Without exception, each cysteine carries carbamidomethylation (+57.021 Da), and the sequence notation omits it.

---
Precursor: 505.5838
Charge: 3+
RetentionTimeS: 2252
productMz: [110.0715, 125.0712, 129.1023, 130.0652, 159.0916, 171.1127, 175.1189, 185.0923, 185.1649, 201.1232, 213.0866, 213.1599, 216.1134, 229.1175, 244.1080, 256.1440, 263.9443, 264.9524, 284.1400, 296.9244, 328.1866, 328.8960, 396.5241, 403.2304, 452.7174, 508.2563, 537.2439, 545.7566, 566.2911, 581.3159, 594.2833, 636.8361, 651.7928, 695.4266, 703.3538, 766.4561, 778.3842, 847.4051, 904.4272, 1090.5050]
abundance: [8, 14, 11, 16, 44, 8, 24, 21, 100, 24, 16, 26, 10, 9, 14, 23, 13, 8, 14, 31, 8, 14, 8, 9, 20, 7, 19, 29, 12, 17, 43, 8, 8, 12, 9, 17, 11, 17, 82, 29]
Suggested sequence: VIDPWGGSHYVER, 99%
Modified residues: none | Calculated mass: 1513.7314 Da | Intensity explained: 77% | Bonds covered: 9 of 12 | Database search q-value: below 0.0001 | Source protein: methylmalonyl-CoA mutase (mutB, Q0RFZ8) | Location: 395-407 | Taxon: Frankia alni | Stretches of unproven order: V1-I2, G7-S8, V11-E12
Assigned peaks: 175.1189 is y1, 403.2304 is y3, 566.2911 is y4, 703.3538 is y5, 847.4051 is y7, 904.4272 is y8, 452.7174 is y8++, 1090.5050 is y9, 545.7566 is y9++, 594.2833 is y10++, 396.5241 is y10+++, 651.7928 is y11++, 213.1599 is b2, 328.1866 is b3, 537.2439 is y9-NH3++, 185.1649 is a2, 185.0923 is internal DP-CO, 201.1232 is internal ID-CO, 213.0866 is internal DP, 216.1134 is internal WG-CO, 229.1175 is internal ID, 244.1080 is internal WG, 256.1440 is internal PW-CO, 284.1400 is internal PW, 110.0715 is immonium H, 159.0916 is immonium W

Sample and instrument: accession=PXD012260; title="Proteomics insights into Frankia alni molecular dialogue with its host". Sample origin: Frankia alni ACN14a. Proteins were subjected to digestion with trypsin. MS instrument: Q Exactive.